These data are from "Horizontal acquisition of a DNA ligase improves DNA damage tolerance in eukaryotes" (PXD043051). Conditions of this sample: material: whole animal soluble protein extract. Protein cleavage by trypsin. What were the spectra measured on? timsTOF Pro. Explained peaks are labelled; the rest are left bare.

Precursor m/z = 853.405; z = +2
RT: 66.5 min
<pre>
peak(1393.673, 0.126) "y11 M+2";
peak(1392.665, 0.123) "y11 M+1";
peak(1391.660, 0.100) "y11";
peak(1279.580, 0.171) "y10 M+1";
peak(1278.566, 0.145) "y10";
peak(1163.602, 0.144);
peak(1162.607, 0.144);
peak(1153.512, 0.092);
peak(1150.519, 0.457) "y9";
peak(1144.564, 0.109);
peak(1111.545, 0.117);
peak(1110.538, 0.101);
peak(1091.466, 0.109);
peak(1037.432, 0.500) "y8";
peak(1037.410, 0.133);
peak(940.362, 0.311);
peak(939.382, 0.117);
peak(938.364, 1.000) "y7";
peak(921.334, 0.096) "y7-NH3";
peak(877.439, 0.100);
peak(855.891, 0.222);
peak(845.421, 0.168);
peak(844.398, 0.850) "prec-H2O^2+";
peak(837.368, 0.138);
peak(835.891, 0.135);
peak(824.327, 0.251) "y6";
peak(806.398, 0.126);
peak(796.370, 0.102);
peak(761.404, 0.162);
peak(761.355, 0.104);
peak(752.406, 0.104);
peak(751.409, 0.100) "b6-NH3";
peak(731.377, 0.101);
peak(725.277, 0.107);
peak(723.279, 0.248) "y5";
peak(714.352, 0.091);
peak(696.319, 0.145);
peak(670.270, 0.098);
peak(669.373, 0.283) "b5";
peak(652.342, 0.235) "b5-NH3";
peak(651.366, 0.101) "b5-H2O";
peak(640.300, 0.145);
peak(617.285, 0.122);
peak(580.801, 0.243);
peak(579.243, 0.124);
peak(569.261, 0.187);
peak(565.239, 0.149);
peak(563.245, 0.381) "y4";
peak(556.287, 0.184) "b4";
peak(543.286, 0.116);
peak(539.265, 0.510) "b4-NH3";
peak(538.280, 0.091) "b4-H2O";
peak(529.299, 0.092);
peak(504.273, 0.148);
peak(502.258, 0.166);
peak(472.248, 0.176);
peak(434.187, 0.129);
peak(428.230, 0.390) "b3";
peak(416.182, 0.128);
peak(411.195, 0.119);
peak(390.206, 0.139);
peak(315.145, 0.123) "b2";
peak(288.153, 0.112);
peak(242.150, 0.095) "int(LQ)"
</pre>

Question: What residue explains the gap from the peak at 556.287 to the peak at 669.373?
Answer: The difference is 113.086, which corresponds to leucine or isoleucine (L/I), residue mass 113.084.

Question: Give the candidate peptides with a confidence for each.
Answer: {"QWLQLVNTC[Carbamidomethyl]PMC[Carbamidomethyl]R": "near certain, 99%"}

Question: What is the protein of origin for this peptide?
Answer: RING-type domain-containing protein (EDS130_LOCUS35006, A0A815JID9, Adineta ricciae), residues 105 to 117.